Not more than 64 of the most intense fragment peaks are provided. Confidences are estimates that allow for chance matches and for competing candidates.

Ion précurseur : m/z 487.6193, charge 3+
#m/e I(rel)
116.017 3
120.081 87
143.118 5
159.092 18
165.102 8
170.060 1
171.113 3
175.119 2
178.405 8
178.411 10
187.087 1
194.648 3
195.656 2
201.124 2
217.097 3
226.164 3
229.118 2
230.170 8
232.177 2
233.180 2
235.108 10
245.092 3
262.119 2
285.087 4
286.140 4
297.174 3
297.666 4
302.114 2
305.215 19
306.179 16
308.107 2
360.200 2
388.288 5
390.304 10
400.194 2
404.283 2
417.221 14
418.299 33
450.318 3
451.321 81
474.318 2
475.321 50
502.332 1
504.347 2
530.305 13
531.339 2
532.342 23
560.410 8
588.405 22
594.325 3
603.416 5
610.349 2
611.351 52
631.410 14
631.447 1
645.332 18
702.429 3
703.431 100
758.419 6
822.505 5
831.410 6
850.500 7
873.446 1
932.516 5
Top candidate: [+304.2071]-IGLDFC[+57.0215]K[+304.2071]
ID confidence: very strong, 99%
Also possible: none
PTMs: a TMTpro tag on the N-terminus, carbamidomethylation on C6 and a TMTpro tag on K7; Elemental formula: C54[13C]14H111N11[15N]4O17S; Calculated mass: 1459.8354 Da; Precursor mass error: +0.4 ppm; Intensity explained: 70%; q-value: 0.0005
What each peak is: 703.431 b4, 120.081 immonium F, 451.321 y1, 611.351 y2, 475.321 b2, 418.299 b1, 588.405 b3, 305.215 whole tag, 306.179 y2^2, 390.304 a1, 560.410 a3, 850.500 b5, 758.419 y3, 143.118 int GL-28, 822.505 a5, 297.666 y2-17^2, 286.140 int GLD, 171.113 int GL, 594.325 y2-17, 226.164 y1^2, 229.118 int LD, 201.124 int LD-28, 308.107 int FC[+57.0215], 873.446 y4

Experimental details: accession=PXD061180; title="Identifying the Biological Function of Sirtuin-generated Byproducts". The material is from Homo sapiens. HCT116 NP-40 lysates treated 30 min with 1 mM metabolite or water, heated 48-58 °C, soluble fraction pooled, SP3 trypsin/LysC digestion, TMTpro labelling, basic RP fractionation (12 fractions), nanoLC-MS/MS on Orbitrap Fusion Lumos, HCD MS2. Conditions of this sample: strain: HCT116; material: cell lysate; extract: soluble fraction after 48-58 °C heat gradient; multiplexed treatments: water control, O-acetyl-ADP-ribose, ADP-ribose, nicotinamide, NAD, AMP (1 mM each). Digested with trypsin. The mass spectrometer used was Orbitrap Fusion Lumos, with HCD as the fragmentation method.